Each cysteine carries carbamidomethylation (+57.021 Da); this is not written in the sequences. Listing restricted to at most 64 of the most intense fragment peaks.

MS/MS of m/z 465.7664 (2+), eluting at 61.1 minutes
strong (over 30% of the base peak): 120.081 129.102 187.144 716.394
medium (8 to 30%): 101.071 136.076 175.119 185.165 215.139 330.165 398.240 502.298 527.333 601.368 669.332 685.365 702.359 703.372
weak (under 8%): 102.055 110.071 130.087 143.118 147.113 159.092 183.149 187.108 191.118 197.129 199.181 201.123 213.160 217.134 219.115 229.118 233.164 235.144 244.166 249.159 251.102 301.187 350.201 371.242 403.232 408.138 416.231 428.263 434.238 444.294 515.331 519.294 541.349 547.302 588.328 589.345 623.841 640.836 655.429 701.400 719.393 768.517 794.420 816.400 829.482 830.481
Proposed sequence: TLDVVLDR, 99%
PTMs: none
Elemental formula: C40H71N11O14
Theoretical neutral mass: 929.5182 Da
Error: +0.1 ppm
Matched intensity: 47%
Cleavages seen: 6 of 7
Protein: 2,3-bisphosphoglycerate-dependent phosphoglycerate mutase (gpmA, A0A3E4L1F6)
Observed mass: 929.518 Da
Peak assignments: y1 at 175.119, VL-CO internal at 185.165, a2 at 187.144, b2-H2O at 197.129, LD-CO internal at 201.123, VL internal at 213.160, b2 at 215.139, LD internal at 229.118, y5^2+ at 301.187, b3 at 330.165, y3 at 403.232, y4 at 502.298, y5 at 601.368, y6 at 716.394, y7 at 829.482

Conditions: Protein cleavage by trypsin. The peptide ions were fragmented by HCD; the mass spectrometer was Orbitrap Exploris 480.